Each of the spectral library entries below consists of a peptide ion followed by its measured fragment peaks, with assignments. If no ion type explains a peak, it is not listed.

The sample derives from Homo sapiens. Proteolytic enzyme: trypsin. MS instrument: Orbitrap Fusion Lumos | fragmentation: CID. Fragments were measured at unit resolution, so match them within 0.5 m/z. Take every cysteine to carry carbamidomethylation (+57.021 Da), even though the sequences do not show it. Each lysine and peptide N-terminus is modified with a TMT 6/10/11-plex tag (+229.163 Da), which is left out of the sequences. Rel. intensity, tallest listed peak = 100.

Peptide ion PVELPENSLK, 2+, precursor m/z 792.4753
BEGIN PEAKS
(376.32, 13) [y1];
(398.37, 8) [a2];
(426.34, 13) [b2];
(489.40, 5) [y2];
(527.41, 6) [a3];
(555.45, 71) [b3];
(576.47, 6) [y3];
(640.50, 9) [a4];
(668.50, 60) [b4];
(669.35, 2) [b4 M+1];
(690.51, 15) [y4];
(691.59, 1) [y4 M+1];
(765.58, 2) [b5];
(783.82, 21) [p-H2O^2+];
(819.47, 3) [y5];
(894.66, 10) [b6];
(899.58, 2) [y6-NH3];
(916.62, 100) [y6];
(917.65, 3) [y6 M+1];
(1008.65, 7) [b7];
(1029.79, 41) [y7];
(1095.72, 6) [b8];
(1140.76, 4) [y8-H2O];
(1158.77, 19) [y8];
(1180.72, 2) [a9];
(1190.76, 2) [b9-H2O];
(1208.79, 10) [b9];
(1257.86, 4) [y9]
END PEAKS
P(correct): 99%

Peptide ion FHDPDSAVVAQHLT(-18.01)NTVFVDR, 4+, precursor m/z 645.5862
BEGIN PEAKS
(315.35, 12) [b3^2+];
(389.33, 5) [y3];
(421.36, 27) [b5^2+];
(464.91, 19) [b6^2+];
(486.41, 3) [a2];
(500.30, 22) [b7^2+];
(512.22, 61) [b12^3+];
(514.32, 7) [b2];
(536.39, 38) [y4];
(537.32, 9) [y4 M+1];
(550.02, 100) [b8^2+ or b13^3+];
(577.66, 92) [b14^3+];
(599.63, 26) [b9^2+];
(615.65, 29) [b15^3+];
(629.41, 30) [b3];
(634.79, 15) [b10^2+];
(635.46, 13) [y5];
(636.33, 4) [y5 M+1];
(691.89, 8) [y12^2+];
(699.18, 16) [b11^2+];
(736.48, 16) [y6];
(737.51, 8) [y6 M+1];
(741.39, 15) [y13^2+];
(767.50, 8) [b12^2+];
(824.40, 10) [b13^2+ or b5-NH3];
(826.86, 15) [y15^2+];
(832.49, 4) [y7-H2O];
(833.45, 4) [y7-NH3];
(850.53, 29) [y7];
(851.47, 13) [y7 M+1];
(865.82, 16) [b14^2+];
(870.36, 25) [y16^2+];
(916.48, 6) [y8-NH3];
(922.88, 9) [b15^2+];
(933.55, 42) [y8];
(934.56, 26) [y8 M+1];
(1046.70, 4) [y9];
(1047.70, 3) [y9 M+1]
END PEAKS
P(correct): 90%

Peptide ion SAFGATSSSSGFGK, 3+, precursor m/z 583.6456
BEGIN PEAKS
(376.27, 32) [y1];
(377.29, 9) [y1 M+1];
(388.34, 5) [b2];
(406.34, 3) [y6^2+];
(433.34, 100) [y2];
(434.37, 30) [y2 M+1];
(461.02, 21) [b8-H2O^2+];
(504.59, 55) [b9-H2O^2+];
(513.56, 18) [b9^2+];
(535.39, 4) [b3];
(548.15, 77) [b10-H2O^2+];
(557.14, 13) [b10^2+];
(576.53, 13) [b11-H2O^2+];
(578.07, 17) [p-H2O^3+];
(580.46, 9) [y3];
(637.44, 31) [y4];
(658.81, 22) [b12^2+];
(663.44, 10) [b5];
(664.39, 5) [b5 M+1];
(687.81, 32) [b13^2+];
(724.47, 11) [y5];
(764.47, 6) [b6];
(811.61, 3) [y6];
(851.56, 4) [b7];
(938.52, 3) [b8];
(1169.69, 4) [b11]
END PEAKS
P(correct): 99%

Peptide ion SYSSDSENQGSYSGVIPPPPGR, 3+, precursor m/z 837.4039
BEGIN PEAKS
(310.74, 9) [y6^2+];
(426.33, 2) [y4];
(523.30, 4) [y5];
(620.43, 100) [y6];
(621.35, 6) [y6 M+1];
(733.56, 8) [y7];
(758.97, 8) [b12-H2O^2+];
(763.50, 2) [y15^2+];
(811.53, 3) [b13^2+];
(815.47, 5) [y8-NH3];
(862.60, 2) [y17-H2O^2+];
(880.78, 9) [b15-H2O^2+];
(889.47, 49) [b15^2+ or y9];
(937.23, 11) [b16-H2O^2+];
(946.02, 67) [b16^2+];
(976.57, 2) [y10];
(985.45, 4) [b7];
(994.60, 4) [b17^2+];
(1099.45, 3) [b8];
(1227.61, 6) [b9];
(1890.94, 7) [b16]
END PEAKS
P(correct): 99%